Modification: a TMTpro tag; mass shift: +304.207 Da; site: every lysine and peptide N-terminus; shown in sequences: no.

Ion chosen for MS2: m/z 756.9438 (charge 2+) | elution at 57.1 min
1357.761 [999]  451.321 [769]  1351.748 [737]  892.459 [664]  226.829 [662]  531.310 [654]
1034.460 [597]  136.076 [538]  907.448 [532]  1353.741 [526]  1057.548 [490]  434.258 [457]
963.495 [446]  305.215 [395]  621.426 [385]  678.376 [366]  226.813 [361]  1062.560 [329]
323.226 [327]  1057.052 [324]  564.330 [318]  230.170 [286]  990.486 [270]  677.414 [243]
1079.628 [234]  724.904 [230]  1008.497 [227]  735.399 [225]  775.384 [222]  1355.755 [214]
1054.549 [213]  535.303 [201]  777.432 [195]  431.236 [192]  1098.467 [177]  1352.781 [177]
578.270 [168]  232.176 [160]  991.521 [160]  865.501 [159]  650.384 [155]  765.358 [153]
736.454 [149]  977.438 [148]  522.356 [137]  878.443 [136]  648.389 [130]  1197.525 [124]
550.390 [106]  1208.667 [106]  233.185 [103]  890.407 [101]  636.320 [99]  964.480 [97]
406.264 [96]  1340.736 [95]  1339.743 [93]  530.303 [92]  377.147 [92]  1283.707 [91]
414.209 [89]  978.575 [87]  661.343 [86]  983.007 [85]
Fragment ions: 305.22 is intact tag, 406.26 is a1, 434.26 is b1, 451.32 is y1, 531.31 is y7-H2O^2, 535.30 is b2, 550.39 is y2, 621.43 is y3, 648.39 is b3, 736.45 is y4, 777.43 is b4, 865.50 is y5, 892.46 is b5, 963.50 is b6, 978.58 is y6, 1062.56 is b7, 1079.63 is y7
Possible sequences:
- ETLEDAVK (prob. 0.99)
Molecular formula: C54[13C]14H115N11[15N]4O22
Calculated mass: 1511.8692 Da
Precursor mass error: +2.5 ppm
Explained intensity: 31%
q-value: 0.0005
Neutral mass: 1511.873 Da
Order taken from the database: none

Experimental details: Protease: trypsin. Spectra were acquired on Orbitrap Fusion Lumos.